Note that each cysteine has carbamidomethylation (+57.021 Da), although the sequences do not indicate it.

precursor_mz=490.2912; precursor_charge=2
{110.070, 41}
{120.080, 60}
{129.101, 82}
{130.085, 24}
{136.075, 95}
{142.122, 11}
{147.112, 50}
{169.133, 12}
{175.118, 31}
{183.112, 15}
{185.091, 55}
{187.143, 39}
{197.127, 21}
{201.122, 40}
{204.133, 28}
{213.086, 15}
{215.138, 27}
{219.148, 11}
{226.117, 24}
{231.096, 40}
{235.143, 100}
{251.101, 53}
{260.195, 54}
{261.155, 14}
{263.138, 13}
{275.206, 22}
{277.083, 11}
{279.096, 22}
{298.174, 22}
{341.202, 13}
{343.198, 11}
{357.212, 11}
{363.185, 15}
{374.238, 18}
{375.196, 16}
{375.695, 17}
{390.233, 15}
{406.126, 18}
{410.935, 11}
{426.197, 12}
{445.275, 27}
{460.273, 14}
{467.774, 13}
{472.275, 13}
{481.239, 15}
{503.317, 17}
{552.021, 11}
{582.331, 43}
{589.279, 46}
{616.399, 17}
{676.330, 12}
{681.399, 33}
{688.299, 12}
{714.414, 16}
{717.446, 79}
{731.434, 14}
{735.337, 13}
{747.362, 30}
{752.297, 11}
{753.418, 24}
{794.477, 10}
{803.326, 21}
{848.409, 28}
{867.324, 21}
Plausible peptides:
  YVTLLDKK (prob. 99%)
Modified residues: none
Formula: C46H78N10O13
Calculated monoisotopic mass: 978.5750 Da
Precursor error: -7.3 ppm
Cleavages seen: 6 of 7
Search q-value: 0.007
Source protein: Transcriptional regulator, AsnC family (Fjoh_0021, A5FP12)
Residues: 52-59
Order not fixed by the main ion series: Y1-V2
Peaks accounted for: 147.112 [y(1)], 275.206 [y(2)], 390.233 [y(3)], 503.317 [y(4)], 616.399 [y(5)], 717.446 [y(6)], 263.138 [b(2)], 129.101 [y(1)-H2O], 130.085 [y(1)-NH3], 235.143 [a(2)], 357.212 [int(LDK)], 136.075 [imm(Y)]

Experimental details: Biological source: Flavobacterium johnsoniae UW101. The sample: strain: UW101; material: soluble fraction; extract: SDS-PAGE gel bands, trypsin digest. Peptides were produced with trypsin as the protease. Recorded on Orbitrap Fusion Lumos.